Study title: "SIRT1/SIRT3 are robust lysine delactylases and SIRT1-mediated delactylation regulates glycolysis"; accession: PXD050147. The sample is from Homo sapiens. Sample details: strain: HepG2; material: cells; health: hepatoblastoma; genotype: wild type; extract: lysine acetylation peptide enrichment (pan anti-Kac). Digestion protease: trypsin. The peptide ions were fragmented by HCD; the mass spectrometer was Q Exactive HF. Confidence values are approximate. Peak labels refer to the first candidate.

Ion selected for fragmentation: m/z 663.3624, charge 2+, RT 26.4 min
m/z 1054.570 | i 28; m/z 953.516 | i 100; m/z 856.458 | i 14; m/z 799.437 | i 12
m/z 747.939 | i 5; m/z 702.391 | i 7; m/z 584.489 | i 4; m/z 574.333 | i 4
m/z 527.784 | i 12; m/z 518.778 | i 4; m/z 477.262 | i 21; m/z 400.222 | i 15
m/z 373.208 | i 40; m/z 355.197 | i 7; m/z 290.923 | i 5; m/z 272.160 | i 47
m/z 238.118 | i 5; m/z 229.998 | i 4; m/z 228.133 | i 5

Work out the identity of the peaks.
b(2) 272.160
b(3)-H2O 355.197
b(3) 373.208
y(8)²⁺ 400.222
y(10)²⁺ 477.262
y(11)-H2O²⁺ 518.778
y(11)²⁺ 527.784
y(5) 574.333
y(7) 702.391
y(8) 799.437
y(9) 856.458
y(10) 953.516
y(11) 1054.570

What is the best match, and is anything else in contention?
TK[+42.0106]TPGPGAQSALR
Probability correct: 95%

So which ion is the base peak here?
The ion at m/z 953.516 is y(10), corresponding to the last 10 residues (PGPGAQSALR), charge 1+.